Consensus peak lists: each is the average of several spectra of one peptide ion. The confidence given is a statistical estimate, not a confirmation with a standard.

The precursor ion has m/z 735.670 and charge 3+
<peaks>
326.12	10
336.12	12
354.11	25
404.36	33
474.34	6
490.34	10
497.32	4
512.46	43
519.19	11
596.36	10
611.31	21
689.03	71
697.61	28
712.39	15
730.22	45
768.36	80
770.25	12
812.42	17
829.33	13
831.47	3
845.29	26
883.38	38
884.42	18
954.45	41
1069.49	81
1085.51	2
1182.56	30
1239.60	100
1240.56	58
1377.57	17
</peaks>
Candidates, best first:
#1 N(deam)THFQTVHGLDADGQYSSAR	90%
Monoisotopic mass: 2203.9883 Da; Explained intensity: 84%; Organism: Escherichia coli; Stretches of unproven order: T2-H3, F4-T6, G14-Y16, S17-R20
Annotated peaks: a3 at 326.12 | b3-H2O at 336.12 | b3 at 354.11 | b9^2 at 512.46 | b16^3 at 596.36 | b5-H2O or y12-H2O^2 at 611.31 | y13^2 at 689.03 | y19^3 at 697.61 | b6-H2O at 712.39 | b6 at 730.22 | y7 at 768.36 | b7 at 829.33 | y8 at 883.38 | y8 iso1 at 884.42 | y9 at 954.45 | y10 at 1069.49 | y11 at 1182.56 | y12 at 1239.60 | y12 iso1 at 1240.56

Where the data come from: Sample species: Escherichia coli. The method of fragmentation was HCD. Fragment masses are of low resolution, good to about 0.5 m/z.